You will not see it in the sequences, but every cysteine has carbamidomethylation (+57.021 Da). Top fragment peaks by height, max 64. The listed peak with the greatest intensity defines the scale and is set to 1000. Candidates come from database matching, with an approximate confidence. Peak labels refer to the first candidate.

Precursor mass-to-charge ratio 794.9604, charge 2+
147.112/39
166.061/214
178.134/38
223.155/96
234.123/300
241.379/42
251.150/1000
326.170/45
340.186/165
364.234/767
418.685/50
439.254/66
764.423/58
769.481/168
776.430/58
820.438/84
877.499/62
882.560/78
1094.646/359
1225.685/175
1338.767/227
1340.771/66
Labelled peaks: y1 147.112; a2 223.155; b2 251.150; int. PDI 326.170; int. IPE 340.186; b3 364.234; int. PEIV 439.254; y7 769.481; b7 820.438; y8 882.560; y10 1094.646; y11 1225.685; y12 1338.767
Candidates, best first:
1. IHIMPDIPEIVLAK 90%
Molecular formula: C74H125N17O19S
Error: +0.3 ppm
Matched intensity: 79%
Cleavages seen: 6 of 13
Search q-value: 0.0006
Taxon: Mus musculus
Residues the ladder does not order: I1-H2, P5-D6, P8-A13

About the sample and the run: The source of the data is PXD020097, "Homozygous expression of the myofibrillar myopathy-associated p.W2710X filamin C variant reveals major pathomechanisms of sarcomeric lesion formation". Biological source: Mus musculus. The sample: material: soleus muscle fiber sarcoplasm, laser-microdissected; extract: tryptic digest. Proteolytic enzyme: trypsin. Mass spectrometer: Q Exactive.